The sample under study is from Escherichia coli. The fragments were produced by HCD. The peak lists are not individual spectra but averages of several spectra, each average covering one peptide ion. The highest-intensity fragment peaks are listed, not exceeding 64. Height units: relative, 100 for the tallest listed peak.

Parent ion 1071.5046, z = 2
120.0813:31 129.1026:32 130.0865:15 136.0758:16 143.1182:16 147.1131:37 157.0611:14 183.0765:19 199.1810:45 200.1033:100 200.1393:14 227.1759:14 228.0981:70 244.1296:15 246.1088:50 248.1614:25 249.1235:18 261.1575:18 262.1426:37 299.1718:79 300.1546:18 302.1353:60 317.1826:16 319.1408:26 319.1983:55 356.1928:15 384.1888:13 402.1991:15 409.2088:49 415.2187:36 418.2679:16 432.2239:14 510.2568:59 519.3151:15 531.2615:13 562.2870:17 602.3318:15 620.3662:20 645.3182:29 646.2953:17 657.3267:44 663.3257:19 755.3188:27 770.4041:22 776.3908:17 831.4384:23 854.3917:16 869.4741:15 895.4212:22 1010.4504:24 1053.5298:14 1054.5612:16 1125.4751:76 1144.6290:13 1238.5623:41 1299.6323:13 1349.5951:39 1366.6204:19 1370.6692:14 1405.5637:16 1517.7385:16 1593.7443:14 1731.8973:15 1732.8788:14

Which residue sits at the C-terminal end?
That is lysine (K).

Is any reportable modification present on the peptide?
Yep: deamidation on N11 and carbamidomethylation on C13.

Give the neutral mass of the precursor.
2140.995 Da, where the mass equals 2 times (m/z − 1.00728).

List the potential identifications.
SSAVGFNIQLN(deam)DC(cam)DTTVATK - firm, 99%

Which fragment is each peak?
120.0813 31 imm(F)
129.1026 32 y1-18
130.0865 15 y1-17
136.0758 16 unassigned
143.1182 16 unassigned
147.1131 37 y1
157.0611 14 b2-18
183.0765 19 unassigned
199.1810 45 unassigned
200.1033 100 unassigned
200.1393 14 unassigned
227.1759 14 unassigned
228.0981 70 b3-18
244.1296 15 unassigned
246.1088 50 b3
248.1614 25 y2
249.1235 18 unassigned
261.1575 18 unassigned
262.1426 37 unassigned
299.1718 79 unassigned
300.1546 18 unassigned
302.1353 60 unassigned
317.1826 16 unassigned
319.1408 26 internal GFN
319.1983 55 y3
356.1928 15 internal NIQ
384.1888 13 b5-18
402.1991 15 b5
409.2088 49 unassigned
415.2187 36 unassigned
418.2679 16 y4
432.2239 14 internal GFNI
510.2568 59 unassigned
519.3151 15 y5
531.2615 13 b6-18
562.2870 17 unassigned
602.3318 15 unassigned
620.3662 20 y6
645.3182 29 unassigned
646.2953 17 unassigned
657.3267 44 unassigned
663.3257 19 unassigned
755.3188 27 unassigned
770.4041 22 unassigned
776.3908 17 b8
831.4384 23 unassigned
854.3917 16 unassigned
869.4741 15 unassigned
895.4212 22 y8
1010.4504 24 y9
1053.5298 14 unassigned
1054.5612 16 unassigned
1125.4751 76 y10
1144.6290 13 unassigned
1238.5623 41 y11
1299.6323 13 unassigned
1349.5951 39 y12-17
1366.6204 19 y12
1370.6692 14 unassigned
1405.5637 16 unassigned
1517.7385 16 unassigned
1593.7443 14 y14
1731.8973 15 unassigned
1732.8788 14 unassigned